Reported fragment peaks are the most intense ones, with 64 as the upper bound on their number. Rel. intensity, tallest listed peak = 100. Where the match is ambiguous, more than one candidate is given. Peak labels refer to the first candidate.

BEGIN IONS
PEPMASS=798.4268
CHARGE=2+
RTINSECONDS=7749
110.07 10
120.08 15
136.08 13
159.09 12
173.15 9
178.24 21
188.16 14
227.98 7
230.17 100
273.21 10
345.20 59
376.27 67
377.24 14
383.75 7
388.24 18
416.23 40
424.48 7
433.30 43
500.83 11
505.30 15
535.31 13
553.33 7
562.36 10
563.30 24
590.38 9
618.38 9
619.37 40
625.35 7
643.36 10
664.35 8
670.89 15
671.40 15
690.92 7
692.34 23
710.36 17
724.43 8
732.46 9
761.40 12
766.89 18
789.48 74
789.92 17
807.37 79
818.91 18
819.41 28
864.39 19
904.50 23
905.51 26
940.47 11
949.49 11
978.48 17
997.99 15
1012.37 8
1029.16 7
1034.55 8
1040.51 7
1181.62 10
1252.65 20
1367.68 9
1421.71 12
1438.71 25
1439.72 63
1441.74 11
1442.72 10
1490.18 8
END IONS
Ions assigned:
376.27 y(1)
433.30 y(2)
619.37 y(3)
732.46 y(4)
789.48 y(5)
904.50 y(6)
345.20 b(1)
416.23 b(2)
563.30 b(3)
692.34 b(4)
807.37 b(5)
864.39 b(6)
388.24 a(2)
535.31 a(3)
664.35 a(4)
120.08 immonium F
159.09 immonium W
230.17 whole tag
905.51 y(6) iso1
Match: [TMT6plex]-DAFEN[Deamidated]GLWGK[TMT6plex]
Match confidence: 99%
Alternatives: none
Molecular formula: C68[13C]8H112N14[15N]2O21 | Precursor error: -0.4 ppm | Bonds covered: 9 of 9 | Protein: 10-formyltetrahydrofolate dehydrogenase (ALDH1L1, A0ABI7XFW3) | Precursor neutral mass: 1594.839 Da | Residues whose order the peaks leave open: none

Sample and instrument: The biological source of the sample is Felis catus. Tissue bead-beaten in RIPA, spiked with beta-lactoglobulin, reduced, alkylated, acetone precipitated, trypsin/Lys-C digested, TMT 6-plex labelled, pooled, RP and SCX cleaned; nanoLC-MS/MS on Orbitrap Fusion Lumos, three injections per TMT set. The sample: material: kidney cortex. Protein cleavage by trypsin. The peptides were measured on Orbitrap Fusion Lumos.